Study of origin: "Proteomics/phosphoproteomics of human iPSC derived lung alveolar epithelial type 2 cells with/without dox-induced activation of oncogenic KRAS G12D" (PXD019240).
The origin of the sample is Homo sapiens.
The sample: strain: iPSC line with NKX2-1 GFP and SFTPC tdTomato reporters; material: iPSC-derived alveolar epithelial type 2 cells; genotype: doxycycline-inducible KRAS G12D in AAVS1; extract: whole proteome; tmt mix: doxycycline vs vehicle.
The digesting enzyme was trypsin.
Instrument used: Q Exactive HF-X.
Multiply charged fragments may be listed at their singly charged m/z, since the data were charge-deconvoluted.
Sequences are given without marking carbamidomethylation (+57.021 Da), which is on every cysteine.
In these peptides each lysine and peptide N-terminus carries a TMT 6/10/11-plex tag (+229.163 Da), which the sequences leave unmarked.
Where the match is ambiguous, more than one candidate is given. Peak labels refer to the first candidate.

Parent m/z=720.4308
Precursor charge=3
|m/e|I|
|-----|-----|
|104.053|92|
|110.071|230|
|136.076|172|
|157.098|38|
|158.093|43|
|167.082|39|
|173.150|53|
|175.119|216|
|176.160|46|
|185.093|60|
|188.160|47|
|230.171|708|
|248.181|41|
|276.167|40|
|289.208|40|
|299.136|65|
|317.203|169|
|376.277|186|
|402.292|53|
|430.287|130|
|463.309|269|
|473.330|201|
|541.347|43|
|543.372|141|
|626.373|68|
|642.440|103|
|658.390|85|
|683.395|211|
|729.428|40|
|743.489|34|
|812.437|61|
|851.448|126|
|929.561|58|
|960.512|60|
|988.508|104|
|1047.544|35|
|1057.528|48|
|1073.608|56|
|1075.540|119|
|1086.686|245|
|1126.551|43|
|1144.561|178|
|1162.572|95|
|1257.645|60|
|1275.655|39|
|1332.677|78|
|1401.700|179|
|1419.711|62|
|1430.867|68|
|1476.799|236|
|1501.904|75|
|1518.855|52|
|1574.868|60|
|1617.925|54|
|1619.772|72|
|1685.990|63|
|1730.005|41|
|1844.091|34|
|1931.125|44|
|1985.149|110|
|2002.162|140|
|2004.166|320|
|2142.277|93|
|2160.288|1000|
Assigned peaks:
- 158.093: y1-NH3
- 175.119: y1
- 230.171: tag ion
- 289.208: a1
- 317.203: b1
- 402.292: a2
- 430.287: b2
- 543.372: b3
- 642.440: b4
- 658.390: y6
- 729.428: y7
- 743.489: b5
- 1073.608: b8
- 1086.686: y8
- 1430.867: b9
- 1501.904: b10
- 1685.990: b12
- 1730.005: y14
Possible sequences:
#1 SILVTSQDKAPSVISR: confident
Molecular formula: C89[13C]8H169N23[15N]2O29
Theoretical neutral mass: 2158.2727 Da
Matched intensity: 30%
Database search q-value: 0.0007
Taxon: Homo sapiens